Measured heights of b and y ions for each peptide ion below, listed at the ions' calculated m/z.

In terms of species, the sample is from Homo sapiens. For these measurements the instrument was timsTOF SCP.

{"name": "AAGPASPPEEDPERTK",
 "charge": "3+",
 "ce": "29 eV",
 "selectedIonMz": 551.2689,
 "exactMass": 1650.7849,
 "mz_array": [297.156, 455.225, 599.291, 630.357, 642.807, 678.326, 745.384, 755.363, 1100.522],
 "intensity_array": [2651, 4096, 9999, 2771, 3535, 2932, 1647, 4377, 2048],
 "annotation": ["b4", "b6", "y10^2", "y5", "y11^2", "y12^2", "y6", "y14^2", "y9"]}

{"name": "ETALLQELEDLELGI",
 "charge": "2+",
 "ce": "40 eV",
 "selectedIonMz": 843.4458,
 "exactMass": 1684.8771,
 "mz_array": [302.135, 302.207, 415.219, 431.250, 528.303, 544.334, 656.361, 659.361, 785.404, 788.404, 898.488, 901.488, 1027.531, 1030.530, 1142.558, 1255.642, 1384.684, 1554.790],
 "intensity_array": [4677, 9999, 5371, 5620, 5175, 3332, 4875, 1891, 5224, 3183, 4030, 1045, 995, 2239, 1343, 2387, 2189, 1144],
 "annotation": ["b3", "y3", "b4", "y4", "b5", "y5", "b6", "y6", "b7", "y7", "b8", "y8", "b9", "y9", "b10", "b11", "b12", "b14"]}

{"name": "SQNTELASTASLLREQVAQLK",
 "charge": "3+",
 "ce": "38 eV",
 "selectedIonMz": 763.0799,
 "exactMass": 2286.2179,
 "mz_array": [330.141, 431.188, 560.231, 599.369, 673.315, 807.962, 864.504, 929.026, 979.549, 1036.571],
 "intensity_array": [7983, 4924, 8134, 6044, 9999, 7089, 5297, 7612, 8432, 6493],
 "annotation": ["b3", "b4", "b5", "y10^2", "b6", "y15^2", "y16^2", "y17^2", "y18^2", "y19^2"]}

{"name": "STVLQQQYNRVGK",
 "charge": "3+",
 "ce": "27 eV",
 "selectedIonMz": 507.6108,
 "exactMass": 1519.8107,
 "mz_array": [288.155, 303.203, 368.709, 401.239, 432.738, 459.304, 496.767, 560.797, 573.347, 617.339, 666.873, 717.397, 736.410, 864.469, 948.479, 992.527, 1120.586],
 "intensity_array": [2693, 2106, 3405, 2043, 2571, 1765, 1703, 9999, 2817, 5078, 5385, 3776, 2446, 3344, 1826, 1207, 2136],
 "annotation": ["b3", "y3", "y6^2", "b4", "y7^2", "y4", "y8^2", "y9^2", "y5", "y10^2", "y11^2", "y12^2", "y6", "y7", "b8", "y8", "y9"]}

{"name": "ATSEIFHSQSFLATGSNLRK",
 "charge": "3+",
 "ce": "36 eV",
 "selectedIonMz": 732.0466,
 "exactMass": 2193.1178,
 "mz_array": [260.124, 388.225, 389.167, 423.743, 480.285, 502.251, 530.341, 617.373, 618.288, 674.394, 710.349, 775.442, 846.479, 846.944, 959.563, 1011.524, 1088.501],
 "intensity_array": [4628, 6972, 5429, 1658, 9999, 4799, 5141, 2971, 6113, 7944, 6059, 3601, 7485, 5429, 4057, 4914, 5600],
 "annotation": ["b3", "y7^2", "b4", "y8^2", "y9^2", "b5", "y4", "y5", "b11^2", "y6", "b13^2", "y7", "y8", "y15^2", "y9", "y18^2", "b10"]}

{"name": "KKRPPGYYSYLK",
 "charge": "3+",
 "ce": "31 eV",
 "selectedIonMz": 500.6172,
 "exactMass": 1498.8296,
 "mz_array": [260.197, 423.260, 495.780, 510.292, 539.296, 544.277, 622.327, 664.425, 686.375, 827.489, 893.440],
 "intensity_array": [3720, 3798, 9999, 5195, 6899, 8837, 7519, 5117, 6435, 8603, 3642],
 "annotation": ["y2", "y3", "b8^2", "y4", "b9^2", "y9^2", "y10^2", "b6", "y11^2", "b7", "y7"]}

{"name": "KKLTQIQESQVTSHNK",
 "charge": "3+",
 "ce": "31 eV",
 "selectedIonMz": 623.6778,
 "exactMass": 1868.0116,
 "mz_array": [261.156, 293.651, 343.185, 356.739, 370.281, 398.215, 420.769, 450.730, 485.247, 485.290, 515.252, 528.806, 579.281, 586.294, 592.835, 599.388, 635.823, 642.370, 685.363, 692.893, 699.852, 712.472, 750.376, 806.918, 813.421, 840.530, 870.966, 900.453, 969.573, 1029.496, 1184.663],
 "intensity_array": [3278, 5629, 4589, 7538, 3169, 4699, 4589, 6064, 3496, 6010, 9999, 3005, 5903, 6611, 2405, 5517, 4809, 1421, 6884, 6450, 3769, 5410, 3715, 3662, 2458, 3115, 7377, 3552, 3935, 4426, 492],
 "annotation": ["y2", "y5^2", "y6^2", "b6^2", "b3", "y3", "b7^2", "y8^2", "y4", "b8^2", "y9^2", "b9^2", "y10^2", "y5", "b10^2", "b5", "y11^2", "b11^2", "y6", "b12^2", "y12^2", "b6", "y13^2", "y14^2", "y7", "b7", "y15^2", "y8", "b8", "y9", "b10"]}

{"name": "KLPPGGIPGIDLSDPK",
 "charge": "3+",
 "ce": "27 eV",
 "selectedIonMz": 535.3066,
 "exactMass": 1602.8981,
 "mz_array": [244.166, 471.251, 550.335, 663.419, 674.336, 817.493, 844.441, 941.494, 1045.604],
 "intensity_array": [6782, 8173, 7738, 4260, 6435, 7997, 9999, 4433, 4433],
 "annotation": ["y2", "y9^2", "b6", "b7", "y6", "b9", "y8", "y9", "b11"]}

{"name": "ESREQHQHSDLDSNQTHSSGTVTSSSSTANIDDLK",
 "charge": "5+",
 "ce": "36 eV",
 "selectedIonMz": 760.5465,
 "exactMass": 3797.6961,
 "mz_array": [490.251, 516.734, 603.335, 617.763, 767.343, 788.415, 976.495, 1063.527],
 "intensity_array": [6884, 9999, 5434, 8622, 4274, 5654, 4274, 2319],
 "annotation": ["y4", "b8^2", "y5", "b10^2", "b6", "y7", "y9", "y10"]}

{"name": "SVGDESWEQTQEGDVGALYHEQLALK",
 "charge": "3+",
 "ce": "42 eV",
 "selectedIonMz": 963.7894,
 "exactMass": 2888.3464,
 "mz_array": [331.234, 359.156, 419.743, 488.199, 501.274, 557.816, 572.377, 575.231, 621.846, 671.380, 701.419, 757.404, 761.310, 821.925, 838.478, 885.955, 890.353, 936.479, 1000.508, 1001.541, 1018.411, 1065.029, 1114.625, 1158.069, 1201.585, 1242.684, 1548.609],
 "intensity_array": [4318, 6332, 6508, 2959, 9999, 7690, 5678, 6391, 5561, 8163, 4260, 4497, 3728, 5146, 2602, 6035, 4912, 5444, 4851, 2071, 4260, 3076, 2485, 3906, 7631, 2367, 3254],
 "annotation": ["y3", "b4", "y7^2", "b5", "y8^2", "y9^2", "y5", "b6", "y11^2", "y12^2", "y6", "y14^2", "b7", "y15^2", "y7", "y16^2", "b8", "y17^2", "y18^2", "y8", "b9", "y19^2", "y9", "y20^2", "y21^2", "y11", "b14"]}

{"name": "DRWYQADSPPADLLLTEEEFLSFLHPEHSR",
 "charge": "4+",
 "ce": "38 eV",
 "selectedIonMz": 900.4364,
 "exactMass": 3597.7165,
 "mz_array": [381.686, 399.210, 410.690, 468.204, 511.720, 555.278, 608.773, 611.820, 621.278, 625.305, 685.354, 701.805, 749.337, 758.347, 762.364, 814.397, 814.889, 820.374, 871.431, 878.918, 921.955, 929.442, 935.401, 985.984, 986.476, 1022.433, 1042.526, 1156.582, 1192.100, 1240.626, 1289.153],
 "intensity_array": [3906, 1448, 4411, 2087, 4680, 2995, 1750, 3198, 5219, 5117, 2491, 9999, 4477, 2390, 1448, 3164, 3940, 2995, 2424, 2357, 2256, 3535, 2929, 4646, 4140, 3737, 4377, 2458, 3906, 2827, 2727],
 "annotation": ["y6^2", "y3", "b6^2", "b7^2", "b8^2", "y9^2", "b10^2", "y10^2", "b4", "y5", "y11^2", "b12^2", "b5", "b13^2", "y6", "y13^2", "b14^2", "b6", "b15^2", "y14^2", "b16^2", "y15^2", "b7", "y16^2", "b17^2", "b8", "y17^2", "y19^2", "y20^2", "y21^2", "y22^2"]}

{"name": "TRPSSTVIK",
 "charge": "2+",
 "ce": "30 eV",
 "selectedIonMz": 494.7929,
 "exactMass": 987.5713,
 "mz_array": [258.156, 260.197, 359.265, 529.273, 630.321, 729.389, 731.430, 842.473, 887.531],
 "intensity_array": [1809, 2876, 1753, 1714, 3886, 9999, 1238, 2514, 914],
 "annotation": ["b2", "y2", "y3", "b5", "b6", "b7", "y7", "b8", "y8"]}